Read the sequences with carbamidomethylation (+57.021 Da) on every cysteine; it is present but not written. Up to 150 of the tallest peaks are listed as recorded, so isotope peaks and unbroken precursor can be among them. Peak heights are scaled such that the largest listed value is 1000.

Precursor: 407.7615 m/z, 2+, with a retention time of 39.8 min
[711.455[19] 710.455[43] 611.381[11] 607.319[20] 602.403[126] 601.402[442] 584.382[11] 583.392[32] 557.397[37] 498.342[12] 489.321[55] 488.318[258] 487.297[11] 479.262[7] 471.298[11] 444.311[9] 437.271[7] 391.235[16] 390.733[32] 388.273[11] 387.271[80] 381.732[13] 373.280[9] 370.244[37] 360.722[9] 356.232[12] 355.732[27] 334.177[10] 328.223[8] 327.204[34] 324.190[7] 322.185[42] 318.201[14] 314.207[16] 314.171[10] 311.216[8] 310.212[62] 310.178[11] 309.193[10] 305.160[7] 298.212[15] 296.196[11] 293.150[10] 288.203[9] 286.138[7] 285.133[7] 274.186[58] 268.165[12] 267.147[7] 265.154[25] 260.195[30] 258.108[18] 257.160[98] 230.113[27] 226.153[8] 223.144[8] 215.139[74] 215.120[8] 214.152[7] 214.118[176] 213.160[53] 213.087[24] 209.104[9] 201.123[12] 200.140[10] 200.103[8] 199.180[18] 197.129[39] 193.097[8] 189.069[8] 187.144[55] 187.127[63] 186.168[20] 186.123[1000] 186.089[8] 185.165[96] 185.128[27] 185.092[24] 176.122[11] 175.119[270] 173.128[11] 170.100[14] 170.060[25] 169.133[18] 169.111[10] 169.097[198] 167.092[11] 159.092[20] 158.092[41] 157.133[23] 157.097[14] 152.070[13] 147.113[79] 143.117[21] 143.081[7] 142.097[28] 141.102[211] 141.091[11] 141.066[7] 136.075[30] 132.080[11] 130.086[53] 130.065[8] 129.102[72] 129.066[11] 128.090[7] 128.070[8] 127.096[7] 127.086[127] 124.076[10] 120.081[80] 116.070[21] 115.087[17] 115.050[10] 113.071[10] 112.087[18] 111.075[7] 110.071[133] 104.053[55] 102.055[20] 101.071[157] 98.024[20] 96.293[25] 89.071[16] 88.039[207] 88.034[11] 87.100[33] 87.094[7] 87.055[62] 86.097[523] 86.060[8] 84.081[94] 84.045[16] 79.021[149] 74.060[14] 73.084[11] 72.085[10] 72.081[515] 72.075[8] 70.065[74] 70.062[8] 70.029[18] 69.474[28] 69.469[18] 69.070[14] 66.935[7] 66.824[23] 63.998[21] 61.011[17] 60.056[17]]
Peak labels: 175.119 y1 +R, 274.186 y2 +V, 387.271 y3 +L, 488.318 y4 +T, 601.402 y5 +L, 214.118 b2 +NV, 327.204 b3 +L, 158.092 y1-NH3, 257.160 y2-NH3, 370.244 y3-NH3, 583.392 y5-H2O, 309.193 b3-H2O, 310.178 b3-NH3, 87.055 a1, 186.123 a2, 185.165 internal VL-CO, 187.144 internal LT-CO, 197.129 internal LT-H2O, 213.160 internal VL, 215.139 internal LT, 296.196 internal VLT-H2O, 310.212 internal LTL-H2O, 314.207 internal VLT, 328.223 internal LTL, 72.081 immonium V, 74.060 immonium T, 86.097 immonium L/I, 112.087 immonium R-NH3, 73.084 immonium V M+1, 87.100 immonium L/I M+1, 176.122 y1 M+1, 186.168 internal VL-CO M+1, 187.127 a2 M+1, 215.120 b2 M+1, 311.216 internal LTL-H2O M+1, 388.273 y3 M+1, 489.321 y4 M+1, 602.403 y5 M+1
Rank 1: NVLTLVR [0.99]
PTMs: none
Elemental formula: C36H67N11O10
Mass error: +1.5 ppm
Explained intensity: 59%
Backbone bonds with an ion: 5 of 6
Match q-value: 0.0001
Taxon: Escherichia coli
Precursor neutral mass: 813.508 Da
Residues whose order the peaks leave open: N1-V2

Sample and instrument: Sample: Escherichia coli. The proteins were cleaved with trypsin. Instrument: Q Exactive; fragmentation: HCD.